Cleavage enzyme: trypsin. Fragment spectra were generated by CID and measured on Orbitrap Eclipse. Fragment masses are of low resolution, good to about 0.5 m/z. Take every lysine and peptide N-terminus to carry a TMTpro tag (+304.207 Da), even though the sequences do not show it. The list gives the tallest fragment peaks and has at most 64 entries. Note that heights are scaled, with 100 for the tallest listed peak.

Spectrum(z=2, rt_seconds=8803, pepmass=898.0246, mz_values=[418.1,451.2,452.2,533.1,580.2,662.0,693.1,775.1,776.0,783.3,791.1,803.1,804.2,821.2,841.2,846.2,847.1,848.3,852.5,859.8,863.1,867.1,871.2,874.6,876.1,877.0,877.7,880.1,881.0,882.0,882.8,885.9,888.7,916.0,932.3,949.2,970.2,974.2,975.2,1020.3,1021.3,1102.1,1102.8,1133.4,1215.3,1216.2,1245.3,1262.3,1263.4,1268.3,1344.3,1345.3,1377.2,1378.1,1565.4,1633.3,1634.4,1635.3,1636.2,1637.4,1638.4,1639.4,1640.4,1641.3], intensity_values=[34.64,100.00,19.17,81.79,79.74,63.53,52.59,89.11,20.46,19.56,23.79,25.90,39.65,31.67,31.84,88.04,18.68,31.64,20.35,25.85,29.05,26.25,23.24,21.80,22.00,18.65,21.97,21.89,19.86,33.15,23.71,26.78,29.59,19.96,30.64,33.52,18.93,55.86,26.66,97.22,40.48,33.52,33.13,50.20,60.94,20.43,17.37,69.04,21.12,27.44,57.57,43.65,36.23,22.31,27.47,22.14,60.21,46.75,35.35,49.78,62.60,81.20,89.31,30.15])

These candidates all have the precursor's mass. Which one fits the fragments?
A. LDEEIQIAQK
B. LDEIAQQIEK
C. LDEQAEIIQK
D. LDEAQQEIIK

LDEIAQQIEK, listed as B.

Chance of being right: 0.99
Fragment annotation:
451.2,y1
1020.3,y6
775.1,b4
846.2,b5
533.1,b2
580.2,y2
1262.3,y8
662.0,b3
1215.3,b8
1344.3,b9
974.2,b6
693.1,y3
1133.4,y7
1345.3,b9 M+1
1021.3,y6 M+1
418.1,b1
949.2,y5
821.2,y4
888.7,prec-H2O(2+)
975.2,b6 M+1
1263.4,y8 M+1
776.0,b4 M+1
1216.2,b8 M+1
452.2,y1 M+1
847.1,b5 M+1